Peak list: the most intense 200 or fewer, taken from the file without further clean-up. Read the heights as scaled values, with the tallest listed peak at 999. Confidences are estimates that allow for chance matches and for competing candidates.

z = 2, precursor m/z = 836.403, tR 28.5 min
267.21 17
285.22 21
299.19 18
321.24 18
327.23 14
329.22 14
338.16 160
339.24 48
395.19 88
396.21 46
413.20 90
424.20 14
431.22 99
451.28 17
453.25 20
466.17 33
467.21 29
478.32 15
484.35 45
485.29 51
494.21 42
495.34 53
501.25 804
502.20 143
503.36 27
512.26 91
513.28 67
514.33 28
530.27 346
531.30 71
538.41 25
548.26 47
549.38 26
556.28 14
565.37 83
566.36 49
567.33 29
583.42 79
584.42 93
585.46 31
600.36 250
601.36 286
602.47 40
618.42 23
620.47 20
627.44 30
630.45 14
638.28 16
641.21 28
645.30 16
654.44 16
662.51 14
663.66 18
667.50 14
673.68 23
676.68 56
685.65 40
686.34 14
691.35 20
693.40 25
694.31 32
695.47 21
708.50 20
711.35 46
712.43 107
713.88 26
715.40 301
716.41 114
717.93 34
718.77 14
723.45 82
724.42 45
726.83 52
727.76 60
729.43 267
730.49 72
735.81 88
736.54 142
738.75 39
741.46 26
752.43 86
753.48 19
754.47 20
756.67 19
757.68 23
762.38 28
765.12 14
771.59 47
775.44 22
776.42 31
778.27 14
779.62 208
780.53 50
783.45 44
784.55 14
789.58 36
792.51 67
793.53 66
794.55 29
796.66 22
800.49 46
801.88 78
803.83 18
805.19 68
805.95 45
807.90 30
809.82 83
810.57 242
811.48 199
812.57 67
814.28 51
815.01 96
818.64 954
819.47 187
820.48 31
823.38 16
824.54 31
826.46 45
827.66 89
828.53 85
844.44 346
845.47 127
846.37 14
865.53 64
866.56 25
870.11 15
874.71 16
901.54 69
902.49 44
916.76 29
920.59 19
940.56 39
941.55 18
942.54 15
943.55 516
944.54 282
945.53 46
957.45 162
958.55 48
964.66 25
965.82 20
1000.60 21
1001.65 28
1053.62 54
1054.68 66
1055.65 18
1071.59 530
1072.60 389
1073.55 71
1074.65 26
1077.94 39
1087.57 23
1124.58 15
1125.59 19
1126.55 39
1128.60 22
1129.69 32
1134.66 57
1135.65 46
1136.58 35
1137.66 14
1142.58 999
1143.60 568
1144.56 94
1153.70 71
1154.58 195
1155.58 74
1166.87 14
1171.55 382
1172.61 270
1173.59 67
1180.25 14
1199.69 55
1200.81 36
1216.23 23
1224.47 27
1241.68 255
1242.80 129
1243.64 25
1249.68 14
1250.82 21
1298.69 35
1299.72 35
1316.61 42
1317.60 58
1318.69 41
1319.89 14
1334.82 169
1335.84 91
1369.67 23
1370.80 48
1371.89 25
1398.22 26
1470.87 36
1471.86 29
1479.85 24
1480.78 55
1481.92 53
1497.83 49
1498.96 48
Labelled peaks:
1142.58	y9
501.25	y3
1143.60	y9 isotope
1071.59	y8
943.55	y7
1171.55	b11
530.27	b5
844.44	y6
715.40	y5
601.36	b6
944.54	y7 isotope
1172.61	b11 isotope
729.43	b7
1241.68	y10
600.36	y4
779.62	y13++
1154.58	b11-NH3
1334.82	b12
957.45	b9
338.16	y2
502.20	y3 isotope
1242.80	y10 isotope
845.47	y6 isotope
716.41	y5 isotope
712.43	b7-NH3
431.22	b4
584.42	b6-NH3
1335.84	b12 isotope
512.26	b5-H2O
413.20	b4-H2O
827.66	precursor-H2O++
1155.58	b11-NH3 isotope
730.49	b7 isotope
531.30	b5 isotope
1153.70	b11-H2O
1317.60	b12-NH3
1480.78	b13-NH3
1053.62	y8-H2O
1481.92	b13-NH3 isotope
1497.83	b13
958.55	b9 isotope
1498.96	b13 isotope
711.35	b7-H2O
826.46	y6-H2O
1318.69	b12-NH3 isotope
602.47	b6 isotope
940.56	b9-NH3
1470.87	y12
585.46	b6-NH3 isotope
1471.86	y12 isotope
1369.67	y11
285.22	b3-H2O
941.55	b9-NH3 isotope
Proposed sequence: [+57.0215]-GSTQVAQVEDVYYR
Assignment confidence: 0.70
Not ruled out: other (0.30)
Precursor neutral mass: 1670.791 Da

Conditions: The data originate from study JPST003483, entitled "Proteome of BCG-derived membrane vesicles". The specimen is from Mycobacterium tuberculosis variant bovis BCG. The proteins had been digested by trypsin. Spectra from LTQ Orbitrap Velos Pro. Fragment tolerance: 0.5 m/z.